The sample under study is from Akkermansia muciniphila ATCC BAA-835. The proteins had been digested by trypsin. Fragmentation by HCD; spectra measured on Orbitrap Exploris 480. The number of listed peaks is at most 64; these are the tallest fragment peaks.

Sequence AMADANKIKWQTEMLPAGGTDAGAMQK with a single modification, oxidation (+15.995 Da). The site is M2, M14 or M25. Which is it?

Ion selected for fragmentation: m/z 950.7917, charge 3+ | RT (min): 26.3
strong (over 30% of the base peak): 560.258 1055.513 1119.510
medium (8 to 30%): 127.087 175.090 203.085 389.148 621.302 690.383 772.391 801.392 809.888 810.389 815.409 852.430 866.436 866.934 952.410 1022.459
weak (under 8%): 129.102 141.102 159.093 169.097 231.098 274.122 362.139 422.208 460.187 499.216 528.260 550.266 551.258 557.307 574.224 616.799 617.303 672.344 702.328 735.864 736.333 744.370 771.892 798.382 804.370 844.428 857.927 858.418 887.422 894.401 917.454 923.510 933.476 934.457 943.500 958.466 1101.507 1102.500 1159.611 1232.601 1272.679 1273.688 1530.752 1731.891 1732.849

The answer is M25, corresponding to AMADANKIKWQTEMLPAGGTDAGAM[+15.9949]QK. The fragment evidence, y12(2+) at 560.258, y6 at 621.302 and y12 at 1119.510, agrees with M25 but not with M14. Fits M25, not M2: b2 at 203.085, y12(2+) at 560.258 and y12 at 1119.510.

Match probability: 0.99
Peaks accounted for: y1-H2O 129.102, PA-CO internal 141.102, immonium W 159.093, PA internal 169.097, a2 175.090, b2 203.085, TE internal 231.098, b3 274.122, TEM internal 362.139, b4 389.148, y3 422.208, b5 460.187, PAGGTD internal 499.216, y12-CH4SO(2+) 528.260, y5 550.266, y12-H2O(2+) 551.258, y6-CH4SO 557.307, y12(2+) 560.258, b6 574.224, y13(2+) 616.799, y13(2+) M+1 617.303, y6 621.302, b7 702.328, b13-NH3(2+) 735.864, y7 736.333, b13(2+) 744.370, b8-NH3 798.382, b14(2+) 809.888, b14(2+) M+1 810.389, b8 815.409, b15-NH3(2+) 857.927, b15(2+) 866.436, b15(2+) M+1 866.934, y10-CH4SO 887.422, y9 894.401, b9 943.500, y11-CH4SO 958.466, y11 1022.459, y12-CH4SO 1055.513, y12-H2O 1101.507, y12 1119.510, y13 1232.601